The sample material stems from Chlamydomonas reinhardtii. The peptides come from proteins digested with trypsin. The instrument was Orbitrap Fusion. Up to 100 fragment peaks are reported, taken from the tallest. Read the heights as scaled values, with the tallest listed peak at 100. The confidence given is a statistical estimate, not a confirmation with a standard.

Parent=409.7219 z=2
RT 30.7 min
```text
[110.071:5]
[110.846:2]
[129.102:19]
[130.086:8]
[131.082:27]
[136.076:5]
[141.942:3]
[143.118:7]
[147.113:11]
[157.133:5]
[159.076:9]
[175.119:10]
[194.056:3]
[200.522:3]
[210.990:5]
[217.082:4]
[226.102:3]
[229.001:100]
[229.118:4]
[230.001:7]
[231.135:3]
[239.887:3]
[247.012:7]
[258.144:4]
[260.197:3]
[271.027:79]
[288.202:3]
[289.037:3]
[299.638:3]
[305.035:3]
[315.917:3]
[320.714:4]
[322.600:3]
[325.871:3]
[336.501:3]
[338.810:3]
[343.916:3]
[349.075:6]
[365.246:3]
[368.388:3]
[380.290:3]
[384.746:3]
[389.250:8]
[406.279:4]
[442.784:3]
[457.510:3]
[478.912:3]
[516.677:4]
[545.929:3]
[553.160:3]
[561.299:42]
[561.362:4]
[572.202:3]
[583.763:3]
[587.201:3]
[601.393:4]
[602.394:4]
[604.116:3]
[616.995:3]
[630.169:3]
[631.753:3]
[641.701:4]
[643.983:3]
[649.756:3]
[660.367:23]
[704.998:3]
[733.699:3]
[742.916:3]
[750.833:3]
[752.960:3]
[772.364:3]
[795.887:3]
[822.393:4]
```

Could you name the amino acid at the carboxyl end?
Arginine [R].

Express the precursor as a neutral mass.
From (m/z − 1.00728) × 2 we get 817.429 Da.

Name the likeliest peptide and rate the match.
1) SAVGDTLR	strong, 95%

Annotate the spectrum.
  175.119 y1
  288.202 y2
  389.250 y3
  561.299 y5
  660.367 y6
  159.076 b2
  258.144 b3
  131.082 a2